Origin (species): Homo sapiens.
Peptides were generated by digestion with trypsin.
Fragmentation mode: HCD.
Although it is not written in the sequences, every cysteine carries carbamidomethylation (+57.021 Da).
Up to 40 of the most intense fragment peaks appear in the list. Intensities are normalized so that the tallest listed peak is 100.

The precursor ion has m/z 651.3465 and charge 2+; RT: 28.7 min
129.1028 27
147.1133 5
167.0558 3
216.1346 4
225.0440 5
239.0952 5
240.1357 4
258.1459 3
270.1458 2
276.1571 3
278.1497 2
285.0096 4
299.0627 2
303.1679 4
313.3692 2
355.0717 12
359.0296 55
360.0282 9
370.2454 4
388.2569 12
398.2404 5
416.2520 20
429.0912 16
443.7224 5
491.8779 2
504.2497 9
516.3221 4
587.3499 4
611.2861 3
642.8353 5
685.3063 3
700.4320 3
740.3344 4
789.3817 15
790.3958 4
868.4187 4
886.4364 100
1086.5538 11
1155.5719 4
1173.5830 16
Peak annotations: y1+ 147.11, y2+ 276.16, y4+ 504.25, y7+ 789.38, y8+ 886.44, y8++ 443.72, y10+ 1086.55, y11+ 1173.58, b2+ 216.13, b3+ 303.17, b4+ 416.25, b11+ 1155.57, y1-H2O+ 129.10, y2-H2O+ 258.15, y8-H2O+ 868.42, b4-H2O+ 398.24, a4+ 388.26, parent-NH3++ 642.84, internal PPTSPM 611.29
Candidate sequences: {"KSSLPPTSPMEK": 0.99}
Elemental formula: C56H96N14O19S
Calculated monoisotopic mass: 1300.6697 Da
Matched intensity: 63%
From protein: NHS-like protein 2 (NHSL2, Q5HYW2)
Position in protein: 752-763
Stretches of unproven order: P6-S8, P9-M10